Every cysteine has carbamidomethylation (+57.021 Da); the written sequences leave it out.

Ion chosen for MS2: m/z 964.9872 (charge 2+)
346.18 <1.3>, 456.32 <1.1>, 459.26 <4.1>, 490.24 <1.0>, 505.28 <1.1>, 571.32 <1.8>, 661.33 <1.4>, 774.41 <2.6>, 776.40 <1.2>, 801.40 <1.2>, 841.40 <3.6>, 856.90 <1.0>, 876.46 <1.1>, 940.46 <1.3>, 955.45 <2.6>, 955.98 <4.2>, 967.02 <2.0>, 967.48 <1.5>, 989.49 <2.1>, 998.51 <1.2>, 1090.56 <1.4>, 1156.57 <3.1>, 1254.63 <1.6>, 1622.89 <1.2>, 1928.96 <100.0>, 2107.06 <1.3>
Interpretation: K[hydroxyisobutyryl]MISEVTGGVSDTISYR
Confidence: 0.40
Other possibilities: none in contention
Measured neutral mass: 1927.960 Da
Fragment ions:
841.40 y7
940.46 y8
1254.63 y12
346.18 b2
459.26 b3
774.41 b6
989.49 b9
490.24 y9-H2O++
955.98 prec-H2O++
1928.96 prec

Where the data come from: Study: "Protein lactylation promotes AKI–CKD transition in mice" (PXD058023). Material from Mus musculus was analysed. Sample details: material: kidney. Proteins were proteolysed with trypsin. Acquired on timsTOF Pro. These are deconvoluted peaks, so an ion of higher charge, the precursor included, can appear at its 1+ m/z.